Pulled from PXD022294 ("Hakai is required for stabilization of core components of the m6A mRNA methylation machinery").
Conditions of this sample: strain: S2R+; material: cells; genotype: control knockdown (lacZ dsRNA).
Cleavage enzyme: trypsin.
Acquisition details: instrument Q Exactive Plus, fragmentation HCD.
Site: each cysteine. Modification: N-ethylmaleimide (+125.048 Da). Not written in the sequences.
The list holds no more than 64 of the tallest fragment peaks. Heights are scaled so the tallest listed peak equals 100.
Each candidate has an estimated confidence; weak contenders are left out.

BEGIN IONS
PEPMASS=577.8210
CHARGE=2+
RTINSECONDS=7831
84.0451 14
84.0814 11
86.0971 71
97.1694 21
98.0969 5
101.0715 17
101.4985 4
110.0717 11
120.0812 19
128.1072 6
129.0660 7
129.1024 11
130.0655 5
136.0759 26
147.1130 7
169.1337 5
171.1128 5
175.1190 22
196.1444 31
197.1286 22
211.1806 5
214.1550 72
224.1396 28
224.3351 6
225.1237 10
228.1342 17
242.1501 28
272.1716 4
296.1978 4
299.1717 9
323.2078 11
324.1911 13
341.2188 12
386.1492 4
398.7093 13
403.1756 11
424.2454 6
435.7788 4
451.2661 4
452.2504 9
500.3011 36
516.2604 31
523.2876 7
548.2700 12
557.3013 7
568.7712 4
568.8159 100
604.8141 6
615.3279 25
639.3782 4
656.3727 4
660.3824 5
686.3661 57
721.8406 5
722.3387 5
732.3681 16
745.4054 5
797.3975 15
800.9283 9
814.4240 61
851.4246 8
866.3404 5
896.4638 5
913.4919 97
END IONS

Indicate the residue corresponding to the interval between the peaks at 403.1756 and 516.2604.
The gap equals 113.0848 and corresponds to leucine or isoleucine (L/I), which has a residue mass of 113.0841.

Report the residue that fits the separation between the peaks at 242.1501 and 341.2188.
Here the gap is 99.0687, a match for valine (V) with its residue mass of 99.0684.

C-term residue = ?
The residue is arginine (R).

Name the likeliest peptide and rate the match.
1) QIVQAVLCR (secure)

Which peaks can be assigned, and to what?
{"175.12": "y_1", "403.18": "y_2", "516.26": "y_3", "615.33": "y_4", "686.37": "y_5", "814.42": "y_6", "913.49": "y_7", "242.15": "b_2", "341.22": "b_3", "639.38": "b_6", "386.15": "y_2-NH3", "797.40": "y_6-NH3", "896.46": "y_7-NH3", "224.14": "b_2-H2O", "225.12": "b_2-NH3", "323.21": "b_3-H2O", "324.19": "b_3-NH3", "451.27": "b_4-H2O", "452.25": "b_4-NH3", "523.29": "b_5-NH3", "101.07": "a_1", "214.16": "a_2", "568.82": "precursor-H2O²⁺", "171.11": "int(AV)", "228.13": "int(VQ)", "299.17": "int(VQA)", "84.05": "imm. Q-NH3", "86.10": "imm. L/I"}

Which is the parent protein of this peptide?
Chromosome transmission fidelity 4 (Ctf4, Q494K2), residues 640 to 648.

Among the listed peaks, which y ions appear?
y1, y2, y3, y4, y5, y6 and y7.